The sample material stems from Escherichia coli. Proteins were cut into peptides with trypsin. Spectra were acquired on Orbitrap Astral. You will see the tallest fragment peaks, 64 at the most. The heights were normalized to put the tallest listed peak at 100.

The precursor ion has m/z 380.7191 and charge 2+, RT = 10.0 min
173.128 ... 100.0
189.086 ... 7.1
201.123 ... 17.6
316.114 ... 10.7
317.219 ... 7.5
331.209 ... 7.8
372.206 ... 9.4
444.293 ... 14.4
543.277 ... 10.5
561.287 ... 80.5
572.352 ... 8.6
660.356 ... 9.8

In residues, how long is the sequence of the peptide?
Length: 7 residues.

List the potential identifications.
TSQIVGR - confident

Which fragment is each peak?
{"y(4)": 444.293, "precursor-NH3(2+)": 372.206, "y(5)": 572.352, "y(3)": 331.209, "b(2)": 189.086}

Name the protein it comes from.
Ribonuclease R (rnr, P21499), residues 149 to 155.

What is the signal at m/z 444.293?
The peak at m/z 444.293 belongs to y(4), i.e. the last 4 residues (IVGR), charge 1+.

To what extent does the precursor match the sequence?
Theoretical m/z = 380.7192, thus error = -0.3 ppm.